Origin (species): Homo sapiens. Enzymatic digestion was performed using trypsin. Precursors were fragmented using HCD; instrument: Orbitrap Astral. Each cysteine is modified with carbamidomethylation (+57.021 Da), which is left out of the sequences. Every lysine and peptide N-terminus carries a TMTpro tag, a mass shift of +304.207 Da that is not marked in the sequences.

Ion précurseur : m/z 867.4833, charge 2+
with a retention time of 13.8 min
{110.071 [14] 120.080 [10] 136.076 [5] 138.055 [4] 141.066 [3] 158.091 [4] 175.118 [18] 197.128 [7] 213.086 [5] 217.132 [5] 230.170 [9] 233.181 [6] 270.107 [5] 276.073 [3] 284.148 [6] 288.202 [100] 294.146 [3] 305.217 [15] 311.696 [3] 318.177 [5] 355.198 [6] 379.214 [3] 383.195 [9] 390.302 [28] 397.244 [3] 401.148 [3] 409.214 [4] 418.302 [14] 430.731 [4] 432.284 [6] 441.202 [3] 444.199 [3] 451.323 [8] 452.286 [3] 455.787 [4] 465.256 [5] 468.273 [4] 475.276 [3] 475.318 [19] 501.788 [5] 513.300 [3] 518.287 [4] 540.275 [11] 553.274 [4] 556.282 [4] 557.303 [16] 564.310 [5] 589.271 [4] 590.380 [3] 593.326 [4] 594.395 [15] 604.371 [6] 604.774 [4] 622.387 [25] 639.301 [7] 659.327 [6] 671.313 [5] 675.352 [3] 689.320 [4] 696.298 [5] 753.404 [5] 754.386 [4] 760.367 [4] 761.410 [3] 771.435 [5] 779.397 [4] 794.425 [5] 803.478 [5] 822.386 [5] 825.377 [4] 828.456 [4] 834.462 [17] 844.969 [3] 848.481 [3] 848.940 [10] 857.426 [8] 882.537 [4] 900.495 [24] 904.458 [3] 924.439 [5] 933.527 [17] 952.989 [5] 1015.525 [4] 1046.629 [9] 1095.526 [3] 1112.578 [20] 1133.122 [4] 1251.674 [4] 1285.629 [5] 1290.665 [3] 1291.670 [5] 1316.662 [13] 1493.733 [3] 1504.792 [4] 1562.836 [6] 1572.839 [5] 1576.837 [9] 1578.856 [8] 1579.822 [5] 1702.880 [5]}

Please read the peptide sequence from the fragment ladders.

The uncharged mass of the precursor at m/z 867.4833 (2+) is 1732.952 Da.

From the C-terminus, the y series, with water plus one proton (19.018) as its origin:
y1 175.118: +156.100 = R
y2 288.202: +113.084 = L/I
y(n) 557.303: +269.101 = a gap that this step does not resolve
y(n) 900.495: +343.192 = a gap that this step does not resolve
y(n) 1015.525: +115.030 = D
y(n) 1112.578: +97.053 = P
y(n) 1316.662: +204.084 = possibly F + G
From the last y ion to the whole peptide (MH+): 417.30 = L/I with the terminal +304.21

We read the b series from the N-terminus, starting from a proton (1.007):
b1 418.302: +417.295 = L/I with the terminal +304.21
b2 475.318: +57.016 = G
b3 622.387: +147.069 = F
b5 834.462: +212.075 = possibly D + P
b6 933.527: +99.065 = V
b7 1046.629: +113.102 = L/I

Between the cleavages of b 1046.629 and y 557.303, by the precursor mass: 131.03 = M

Sequence with mass gaps: LGFPDVLM[gap 269.101]LR. Any L could be I.

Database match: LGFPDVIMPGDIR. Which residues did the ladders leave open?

- PGD: calculated 269.101, observed 269.101
Whole peptide: calculated 1732.951 Da, measured 1732.952.

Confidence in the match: firm
Fragment annotation: 288.202 [y2] | 390.302 [a1] | 622.387 [b3] | 900.495 [y8] | 1112.578 [y10] | 475.318 [b2] | 175.118 [y1] | 834.462 [b5] | 933.527 [b6] | 557.303 [y5] | 594.395 [a3] | 418.302 [b1] | 1316.662 [y12] | 540.275 [y5-NH3] | 120.080 [immonium F] | 1046.629 [b7] | 604.371 [b3-H2O] | 671.313 [y6-NH3] | 270.107 [internal PGD] | 213.086 [internal PD] | 1015.525 [y9] | 556.282 [internal PDVIM] | 158.091 [y1-NH3] | 401.148 [internal MPGD]